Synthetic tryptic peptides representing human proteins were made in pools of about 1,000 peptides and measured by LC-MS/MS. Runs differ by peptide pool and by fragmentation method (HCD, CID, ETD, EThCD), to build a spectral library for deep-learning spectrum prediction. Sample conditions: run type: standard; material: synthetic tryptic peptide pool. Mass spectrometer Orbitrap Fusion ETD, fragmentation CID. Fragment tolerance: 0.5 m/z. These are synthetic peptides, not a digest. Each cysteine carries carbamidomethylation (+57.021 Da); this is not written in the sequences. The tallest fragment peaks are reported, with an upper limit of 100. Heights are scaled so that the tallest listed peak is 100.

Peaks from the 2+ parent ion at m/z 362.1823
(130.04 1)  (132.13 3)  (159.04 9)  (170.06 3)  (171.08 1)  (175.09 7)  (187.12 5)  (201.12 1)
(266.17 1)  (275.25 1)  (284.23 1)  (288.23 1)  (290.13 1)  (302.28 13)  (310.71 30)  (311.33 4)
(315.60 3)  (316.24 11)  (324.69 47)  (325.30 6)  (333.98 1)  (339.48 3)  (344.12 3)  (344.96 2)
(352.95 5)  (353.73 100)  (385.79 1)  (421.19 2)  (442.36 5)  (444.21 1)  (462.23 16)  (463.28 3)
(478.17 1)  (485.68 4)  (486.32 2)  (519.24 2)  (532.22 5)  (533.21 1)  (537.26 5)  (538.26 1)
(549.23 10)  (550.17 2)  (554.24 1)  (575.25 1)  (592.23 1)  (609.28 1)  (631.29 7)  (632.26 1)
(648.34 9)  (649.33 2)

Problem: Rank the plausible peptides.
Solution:
* WPHGAVG, 0.99

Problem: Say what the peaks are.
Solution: y2 at 175.09 | b6^2 at 324.69 | b3 at 421.19 | y6 at 537.26 | y6+i at 538.26 | b5 at 549.23 | b5+i at 550.17 | b6 at 648.34 | b6+i at 649.33

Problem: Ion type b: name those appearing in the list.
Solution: b3, b5 and b6.